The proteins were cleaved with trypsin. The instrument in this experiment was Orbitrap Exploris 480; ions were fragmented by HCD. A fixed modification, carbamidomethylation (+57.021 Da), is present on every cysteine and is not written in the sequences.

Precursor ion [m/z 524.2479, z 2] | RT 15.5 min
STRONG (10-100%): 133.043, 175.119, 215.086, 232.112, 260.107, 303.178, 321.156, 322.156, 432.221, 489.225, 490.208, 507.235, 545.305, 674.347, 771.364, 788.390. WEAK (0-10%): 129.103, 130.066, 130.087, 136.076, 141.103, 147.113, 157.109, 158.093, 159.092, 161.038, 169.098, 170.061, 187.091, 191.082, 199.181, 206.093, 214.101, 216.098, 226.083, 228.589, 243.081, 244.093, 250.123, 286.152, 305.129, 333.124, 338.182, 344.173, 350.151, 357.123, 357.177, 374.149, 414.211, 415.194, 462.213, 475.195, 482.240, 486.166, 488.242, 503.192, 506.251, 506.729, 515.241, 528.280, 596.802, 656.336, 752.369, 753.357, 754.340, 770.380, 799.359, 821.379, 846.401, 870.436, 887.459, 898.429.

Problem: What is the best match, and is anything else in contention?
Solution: CVNEIEQR
Est. probability: 99%

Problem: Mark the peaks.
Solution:
175.119 y1
303.178 y2
432.221 y3
545.305 y4
674.347 y5
788.390 y6
887.459 y7
260.107 b2
374.149 b3
503.192 b4
157.109 y1-H2O
158.093 y1-NH3
286.152 y2-NH3
414.211 y3-H2O
415.194 y3-NH3
528.280 y4-NH3
656.336 y5-H2O
770.380 y6-H2O
771.364 y6-NH3
870.436 y7-NH3
357.123 b3-NH3
486.166 b4-NH3
133.043 a1
232.112 a2
475.195 a4
515.241 parent-H2O^2
216.098 int. NE-CO
226.083 int. NE-H2O
244.093 int. NE
357.177 int. NEI

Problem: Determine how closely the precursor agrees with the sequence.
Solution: m/z (calc) = 524.2480; error = -0.2 ppm.